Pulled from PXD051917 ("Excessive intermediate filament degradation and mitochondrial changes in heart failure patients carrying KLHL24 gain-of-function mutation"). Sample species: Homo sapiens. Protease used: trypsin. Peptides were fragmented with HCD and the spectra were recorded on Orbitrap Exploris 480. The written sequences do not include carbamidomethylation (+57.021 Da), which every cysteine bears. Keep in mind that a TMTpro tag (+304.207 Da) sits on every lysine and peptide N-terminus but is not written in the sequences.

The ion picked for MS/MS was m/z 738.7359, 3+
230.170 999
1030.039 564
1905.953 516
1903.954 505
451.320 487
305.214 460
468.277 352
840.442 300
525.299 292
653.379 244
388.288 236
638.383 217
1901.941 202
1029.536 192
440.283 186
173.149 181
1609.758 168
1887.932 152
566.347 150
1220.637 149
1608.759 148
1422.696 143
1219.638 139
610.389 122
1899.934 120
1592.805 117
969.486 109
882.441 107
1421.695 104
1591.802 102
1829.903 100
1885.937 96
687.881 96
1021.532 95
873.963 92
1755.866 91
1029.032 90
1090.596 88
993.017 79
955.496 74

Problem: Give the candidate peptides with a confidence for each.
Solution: YGISDECKSDK
Probability correct: 99%

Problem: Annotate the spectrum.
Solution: {"y1": 451.320, "cleaved tag": 305.214, "b1": 468.277, "b5": 840.442, "b2": 525.299, "y3": 653.379, "b3": 638.383, "a1": 440.283, "y2": 566.347, "a3": 610.389, "b6": 969.486, "b10++": 882.441, "y6++": 687.881, "y10++": 873.963}

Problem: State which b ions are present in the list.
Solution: b1, b2, b3, b5, b6 and b10.